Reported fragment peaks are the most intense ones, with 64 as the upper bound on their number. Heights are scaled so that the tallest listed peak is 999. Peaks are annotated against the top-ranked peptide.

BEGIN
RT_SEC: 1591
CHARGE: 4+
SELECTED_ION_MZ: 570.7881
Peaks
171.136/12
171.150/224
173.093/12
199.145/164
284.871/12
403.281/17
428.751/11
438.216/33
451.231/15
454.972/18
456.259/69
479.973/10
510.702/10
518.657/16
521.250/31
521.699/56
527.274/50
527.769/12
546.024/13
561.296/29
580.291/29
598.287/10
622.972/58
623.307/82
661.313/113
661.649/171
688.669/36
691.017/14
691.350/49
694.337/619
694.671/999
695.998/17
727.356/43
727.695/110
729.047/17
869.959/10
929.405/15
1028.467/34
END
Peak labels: y_18+++ iso1 (694.671), y_18+++ (694.337), a_2 (171.150), y_17+++ iso1 (661.649), b_2 (199.145), y_17+++ (661.313), y_16+++ iso1 (623.307), y_4 (456.259), y_16+++ (622.972), y_9++ (527.274), int PEENK (598.287)
Top candidate: VVVDEGQDREVPEENKPPSR as its M+1 isotope (confidence 90%)
Modified residues: none
Formula: C95H155N29O36
Share of listed intensity explained: 79%
Bonds covered: 5 of 19
From protein: Solute carrier family 38 member 10 (SLC38A10, Q9HBR0)
Protein positions: 506-525
Organism: Homo sapiens
Precursor neutral mass: 2279.123 Da (M+1 peak)

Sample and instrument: The sample comes from Homo sapiens. For digestion, trypsin was used. MS/MS fragmentation: HCD.